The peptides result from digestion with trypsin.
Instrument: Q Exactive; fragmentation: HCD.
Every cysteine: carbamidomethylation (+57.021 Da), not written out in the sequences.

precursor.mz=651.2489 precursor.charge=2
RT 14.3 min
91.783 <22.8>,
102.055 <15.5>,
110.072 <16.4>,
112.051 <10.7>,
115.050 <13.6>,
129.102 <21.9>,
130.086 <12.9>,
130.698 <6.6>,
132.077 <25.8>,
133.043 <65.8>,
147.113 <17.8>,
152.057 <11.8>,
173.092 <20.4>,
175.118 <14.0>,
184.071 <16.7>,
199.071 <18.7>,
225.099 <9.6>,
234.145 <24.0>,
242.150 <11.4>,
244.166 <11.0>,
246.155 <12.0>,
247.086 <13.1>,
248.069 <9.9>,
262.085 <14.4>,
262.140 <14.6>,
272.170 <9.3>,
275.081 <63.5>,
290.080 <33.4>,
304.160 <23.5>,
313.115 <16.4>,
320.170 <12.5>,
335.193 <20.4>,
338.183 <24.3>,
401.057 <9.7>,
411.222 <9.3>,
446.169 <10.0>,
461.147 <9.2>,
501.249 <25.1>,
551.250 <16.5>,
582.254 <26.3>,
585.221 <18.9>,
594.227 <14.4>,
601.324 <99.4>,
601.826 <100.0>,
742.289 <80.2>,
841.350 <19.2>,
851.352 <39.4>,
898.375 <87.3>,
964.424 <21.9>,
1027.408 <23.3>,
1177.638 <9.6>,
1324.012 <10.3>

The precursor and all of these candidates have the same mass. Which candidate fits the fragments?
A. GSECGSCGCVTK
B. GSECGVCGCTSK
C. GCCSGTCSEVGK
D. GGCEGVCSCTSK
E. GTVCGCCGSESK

D fits best. b and y ions with a match: 1 for A, 3 for B, 1 for C, 12 for D and 2 for E.

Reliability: 0.99
Assignments:
102.055 Imm-E
115.050 b2+
129.102 y1-H2O+
130.086 y1-NH3+
133.043 Imm-C(cam)
147.113 y1+
234.145 y2+
247.086 a3+
275.081 b3+
335.193 y3+
446.169 internal CEGV
461.147 b5+
582.254 y5+
585.221 y10-H2O++
594.227 y10++
742.289 y6+
841.350 y7+
898.375 y8+
1027.408 y9+